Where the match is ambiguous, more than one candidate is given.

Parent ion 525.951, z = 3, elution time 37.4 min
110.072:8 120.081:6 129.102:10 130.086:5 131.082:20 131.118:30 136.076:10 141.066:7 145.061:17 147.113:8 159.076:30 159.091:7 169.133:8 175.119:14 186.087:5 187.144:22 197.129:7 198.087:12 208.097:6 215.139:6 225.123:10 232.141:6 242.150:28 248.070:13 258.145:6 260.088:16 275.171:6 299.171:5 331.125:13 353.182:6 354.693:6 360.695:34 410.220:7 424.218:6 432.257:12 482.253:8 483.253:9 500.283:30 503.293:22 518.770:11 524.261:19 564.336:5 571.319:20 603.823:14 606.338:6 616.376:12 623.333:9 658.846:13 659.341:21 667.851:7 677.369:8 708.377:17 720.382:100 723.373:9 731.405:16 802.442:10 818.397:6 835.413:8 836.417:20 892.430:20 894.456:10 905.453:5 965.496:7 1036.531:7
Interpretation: LQQGLAAWHAPQQK (prob. 99%)
Precursor neutral mass: 1574.831 Da | Stretches of unproven order: L1-Q2, G4-L5, P11-Q12
Fragment assignments: {"H immonium": 110.072, "y1-H2O": 129.102, "y1-NH3": 130.086, "y1": 147.113, "W immonium": 159.091, "b2-NH3": 225.123, "b2": 242.150, "y2-NH3": 258.145, "y2": 275.171, "QGL internal": 299.171, "b3-NH3": 353.182, "y6 2+": 354.693, "y8 2+": 483.253, "y4": 500.283, "y9 2+": 518.770, "y5": 571.319, "y11 2+": 603.823, "y12-NH3 2+": 659.341, "y12 2+": 667.851, "y6": 708.377, "y13-NH3 2+": 723.373, "y7": 894.456, "y8": 965.496, "y9": 1036.531}
Likely co-fragmented peptide: ASGDPVYWR/2 at m/z 525.75, with b2 159.076, y1 175.119, b4 331.125, y3 524.261, y4 623.333, y5 720.382, y6 835.413, y7 892.430

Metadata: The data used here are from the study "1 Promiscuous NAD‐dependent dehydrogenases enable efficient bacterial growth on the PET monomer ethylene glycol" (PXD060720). Material from Paracoccus denitrificans SD1 was analysed. Sample conditions: material: cells. Proteins were proteolysed with trypsin. The mass spectrometer used was Orbitrap Exploris 480, with HCD as the fragmentation method.